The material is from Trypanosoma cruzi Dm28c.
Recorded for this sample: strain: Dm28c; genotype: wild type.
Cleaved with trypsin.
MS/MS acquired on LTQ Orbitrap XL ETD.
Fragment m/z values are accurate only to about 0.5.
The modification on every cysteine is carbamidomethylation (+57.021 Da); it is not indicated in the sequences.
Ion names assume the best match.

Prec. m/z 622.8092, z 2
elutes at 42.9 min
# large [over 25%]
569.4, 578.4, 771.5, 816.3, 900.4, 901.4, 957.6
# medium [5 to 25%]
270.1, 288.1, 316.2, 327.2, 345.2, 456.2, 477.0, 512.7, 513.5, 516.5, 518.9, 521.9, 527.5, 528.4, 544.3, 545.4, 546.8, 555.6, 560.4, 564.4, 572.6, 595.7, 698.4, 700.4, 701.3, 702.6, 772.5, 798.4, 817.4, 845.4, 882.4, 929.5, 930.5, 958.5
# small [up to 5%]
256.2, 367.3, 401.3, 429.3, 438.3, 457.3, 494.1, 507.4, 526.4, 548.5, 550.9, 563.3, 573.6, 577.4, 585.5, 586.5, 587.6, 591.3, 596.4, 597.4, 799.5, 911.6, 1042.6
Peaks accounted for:
m/z 345.2: y4
m/z 545.4: y6 +AE
m/z 701.3: y7 +R
m/z 816.3: y8 +D
m/z 929.5: y9 +L
m/z 1042.6: y10 +L
m/z 521.9: y10 2+
m/z 316.2: b3 +SDL
m/z 429.3: b4 +L
m/z 544.3: b5 +D
m/z 700.4: b6 +R
m/z 771.5: b7 +A
m/z 900.4: b8 +E
m/z 957.6: b9 +G
m/z 578.4: b11 2+ +PT
m/z 270.1: y3-H2O
m/z 327.2: y4-H2O
m/z 798.4: y8-H2O
m/z 882.4: b8-H2O
m/z 401.3: a4
m/z 288.1: y3 or a3
m/z 772.5: b7 M+1
m/z 799.5: y8-H2O M+1
m/z 817.4: y8 M+1
m/z 901.4: b8 M+1
m/z 930.5: y9 M+1
m/z 958.5: b9 M+1
Top candidate: SDLLDRAEGPTA [99%]
Calculated mass: 1243.6044 Da; Intensity explained: 66%; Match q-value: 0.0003; From protein: Mitochondrial carrier protein (TCDM_08430, V5B7S6); Species: Trypanosoma cruzi; Measured neutral mass: 1243.604 Da; Order not fixed by the main ion series: S1-D2, P10-T11